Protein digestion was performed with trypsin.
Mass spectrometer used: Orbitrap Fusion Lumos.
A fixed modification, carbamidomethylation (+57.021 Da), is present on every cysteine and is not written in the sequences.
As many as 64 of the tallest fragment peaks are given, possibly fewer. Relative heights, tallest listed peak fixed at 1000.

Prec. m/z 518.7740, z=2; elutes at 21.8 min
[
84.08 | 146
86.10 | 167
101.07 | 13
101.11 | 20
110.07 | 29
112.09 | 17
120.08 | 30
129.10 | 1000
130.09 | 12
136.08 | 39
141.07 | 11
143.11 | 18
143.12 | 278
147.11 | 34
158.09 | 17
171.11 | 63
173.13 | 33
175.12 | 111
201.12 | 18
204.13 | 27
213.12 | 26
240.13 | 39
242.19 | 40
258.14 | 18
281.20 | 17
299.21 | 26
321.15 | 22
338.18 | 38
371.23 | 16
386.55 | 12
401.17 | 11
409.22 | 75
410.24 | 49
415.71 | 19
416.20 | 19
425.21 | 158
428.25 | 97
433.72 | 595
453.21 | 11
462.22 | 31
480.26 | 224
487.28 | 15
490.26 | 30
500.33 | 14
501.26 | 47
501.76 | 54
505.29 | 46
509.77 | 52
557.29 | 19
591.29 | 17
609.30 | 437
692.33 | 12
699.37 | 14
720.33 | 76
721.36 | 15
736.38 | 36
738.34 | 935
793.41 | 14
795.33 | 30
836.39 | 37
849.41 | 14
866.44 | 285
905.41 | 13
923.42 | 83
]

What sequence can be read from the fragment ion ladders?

With m/z 518.7740 and charge 2+, the precursor has a neutral mass of 1035.533 Da.

y series, read from the C-terminus, beginning at water plus a proton (19.018):
y1 175.12: +156.10 = R
y2 338.18: +163.06 = Y
y3 409.22: +71.04 = A
y4 480.26: +71.04 = A
y5 609.30: +129.04 = E
y6 738.34: +129.04 = E
y7 866.44: +128.10 = K
Interval from the last y ion to the full peptide (MH+): 170.10 = perhaps A + V, or G + L/I (order unknown)

With a proton (1.007) as the starting point, the b ladder from the N-terminus reads:
b2 171.11: +170.10 = perhaps A + V, or G + L/I (order unknown)
b3 299.21: +128.10 = K
b4 428.25: +129.04 = E
b5 557.29: +129.04 = E
b7 699.37: +142.08 = possibly A + A
Step from the last b ion to MH+ less water: 319.16 = perhaps R + Y (order unknown)

From these steps alone: [gap 170.10]KEEAAYR.

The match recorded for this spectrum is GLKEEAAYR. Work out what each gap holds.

170.10 Da is GL, whose residues add up to 170.106.
Calculated mass 1035.535 Da; observed 1035.533 Da.

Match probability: 99%
Fragment assignments: 84.08 (immonium K-NH3), 86.10 (immonium L/I), 101.11 (immonium K), 112.09 (immonium R-NH3), 136.08 (immonium Y), 143.12 (a2), 158.09 (y1-NH3), 171.11 (b2), 175.12 (y1), 240.13 (internal KE-H2O), 242.19 (internal LK), 258.14 (internal KE), 281.20 (b3-H2O), 299.21 (b3), 321.15 (y2-NH3), 338.18 (y2), 371.23 (internal LKE), 401.17 (internal EEAA), 409.22 (y3), 410.24 (b4-H2O), 425.21 (y7-NH3(2+)), 428.25 (b4), 433.72 (y7(2+)), 480.26 (y4), 490.26 (y8(2+)), 509.77 (precursor-H2O(2+)), 557.29 (b5), 591.29 (y5-H2O), 609.30 (y5), 699.37 (b7), 720.33 (y6-H2O), 738.34 (y6), 849.41 (y7-NH3), 866.44 (y7)